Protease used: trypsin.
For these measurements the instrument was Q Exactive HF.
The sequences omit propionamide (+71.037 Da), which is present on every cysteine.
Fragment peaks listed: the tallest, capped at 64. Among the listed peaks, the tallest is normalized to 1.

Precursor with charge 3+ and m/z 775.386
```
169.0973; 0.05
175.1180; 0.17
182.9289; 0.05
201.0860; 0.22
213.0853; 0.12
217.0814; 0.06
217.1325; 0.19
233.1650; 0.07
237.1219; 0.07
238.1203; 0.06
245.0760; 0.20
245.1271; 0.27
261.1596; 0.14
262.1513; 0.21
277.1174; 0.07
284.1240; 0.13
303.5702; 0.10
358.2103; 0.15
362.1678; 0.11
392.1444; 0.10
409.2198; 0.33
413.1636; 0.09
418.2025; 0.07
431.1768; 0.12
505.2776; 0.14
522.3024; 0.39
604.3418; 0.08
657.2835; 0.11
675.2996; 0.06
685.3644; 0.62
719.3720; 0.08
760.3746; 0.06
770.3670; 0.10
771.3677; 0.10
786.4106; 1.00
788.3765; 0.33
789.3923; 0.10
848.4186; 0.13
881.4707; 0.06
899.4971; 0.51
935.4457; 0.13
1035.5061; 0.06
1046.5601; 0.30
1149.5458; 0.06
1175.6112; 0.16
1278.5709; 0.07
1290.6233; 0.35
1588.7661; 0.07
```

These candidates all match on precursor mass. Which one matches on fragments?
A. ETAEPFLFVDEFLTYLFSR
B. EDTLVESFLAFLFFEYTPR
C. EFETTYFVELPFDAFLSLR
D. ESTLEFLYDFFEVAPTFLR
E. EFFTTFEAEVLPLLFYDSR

Result: A, ETAEPFLFVDEFLTYLFSR.

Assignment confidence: 0.99
Identified fragments: 786.4106 = y6, 685.3644 = y5, 899.4971 = y7, 522.3024 = y4, 1290.6233 = y10, 409.2198 = y3, 788.3765 = b7, 1046.5601 = y8, 245.1271 = y2-NH3, 201.0860 = int(AE), 262.1513 = y2, 245.0760 = int(DE), 175.1180 = y1, 1175.6112 = y9, 358.2103 = int(PFL), 261.1596 = int(FL), 505.2776 = y4-NH3, 935.4457 = b8, 284.1240 = b3-H2O, 213.0853 = b2-H2O, 431.1768 = b4, 362.1678 = int(FVD), 657.2835 = b6-H2O, 770.3670 = b7-H2O, 392.1444 = int(DEF), 413.1636 = b4-H2O, 719.3720 = int(PFLFVD), 233.1650 = int(FL-CO), 1278.5709 = b11, 277.1174 = int(EF), 760.3746 = y12-NH3(2+), 217.0814 = int(DE-CO), 675.2996 = b6, 881.4707 = y7-H2O, 1149.5458 = b10